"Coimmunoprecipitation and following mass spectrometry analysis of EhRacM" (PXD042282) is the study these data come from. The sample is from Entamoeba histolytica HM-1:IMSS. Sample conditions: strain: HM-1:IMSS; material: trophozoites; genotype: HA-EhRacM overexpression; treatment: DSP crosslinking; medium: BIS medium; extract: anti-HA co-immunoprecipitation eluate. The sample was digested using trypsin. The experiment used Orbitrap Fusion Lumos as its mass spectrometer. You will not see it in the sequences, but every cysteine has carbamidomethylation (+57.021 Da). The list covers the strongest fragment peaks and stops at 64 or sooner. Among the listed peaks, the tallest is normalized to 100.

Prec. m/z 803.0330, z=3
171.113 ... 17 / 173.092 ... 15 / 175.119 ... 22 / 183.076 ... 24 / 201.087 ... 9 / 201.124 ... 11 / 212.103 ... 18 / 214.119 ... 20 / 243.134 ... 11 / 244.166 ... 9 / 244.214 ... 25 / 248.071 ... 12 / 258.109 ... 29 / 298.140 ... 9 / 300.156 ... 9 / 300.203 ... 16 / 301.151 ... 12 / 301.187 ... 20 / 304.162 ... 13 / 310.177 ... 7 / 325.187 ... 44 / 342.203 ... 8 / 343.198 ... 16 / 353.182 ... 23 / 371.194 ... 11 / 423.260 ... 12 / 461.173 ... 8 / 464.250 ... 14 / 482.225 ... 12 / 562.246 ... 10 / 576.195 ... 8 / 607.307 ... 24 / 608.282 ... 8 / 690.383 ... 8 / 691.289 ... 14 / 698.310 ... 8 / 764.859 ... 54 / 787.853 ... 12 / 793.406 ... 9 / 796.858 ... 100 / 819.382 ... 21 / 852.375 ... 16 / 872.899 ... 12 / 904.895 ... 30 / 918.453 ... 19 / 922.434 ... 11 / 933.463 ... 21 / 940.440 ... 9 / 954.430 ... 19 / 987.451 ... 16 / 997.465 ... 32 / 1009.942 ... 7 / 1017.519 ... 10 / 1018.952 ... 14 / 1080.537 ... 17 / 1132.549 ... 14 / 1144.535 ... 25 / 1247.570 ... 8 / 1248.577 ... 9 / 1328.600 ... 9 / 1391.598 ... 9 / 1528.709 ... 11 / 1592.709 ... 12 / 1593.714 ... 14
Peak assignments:
175.119	y1
304.162	y2
562.246	y4
691.289	y5
819.382	y6
918.453	y7
1017.519	y8
1132.549	y9
1247.570	y10
1592.709	y13
796.858	y13++
904.895	y15++
954.430	y16++
1018.952	y17++
201.087	b2
258.109	b3
371.194	b4
1528.709	y13-CH4SO
764.859	y13-CH4SO++
787.853	y13-H2O++
852.375	y14-H2O++
872.899	y15-CH4SO++
922.434	y16-CH4SO++
1009.942	y17-H2O++
183.076	b2-H2O
353.182	b4-H2O
482.225	b5-H2O
173.092	a2
343.198	a4
171.113	GI internal
243.134	IE internal
300.156	GIE internal
342.203	IEV internal
461.173	PTM(+15.99)D internal
576.195	PTM(+15.99)DD internal
1248.577	y10 M+1
1593.714	y13 M+1
Peptide: EAGIEVSEPTM(+15.99)DDVVKEEEER (confidence 0.99)
PTMs: oxidation on M11
Molecular formula: C98H159N25O43S
Error: +1.1 ppm
Share of listed intensity explained: 61%
Bonds covered: 15 of 20
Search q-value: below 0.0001
Protein: Calponin-homology (CH) domain-containing protein (EHI_154330, C4M596)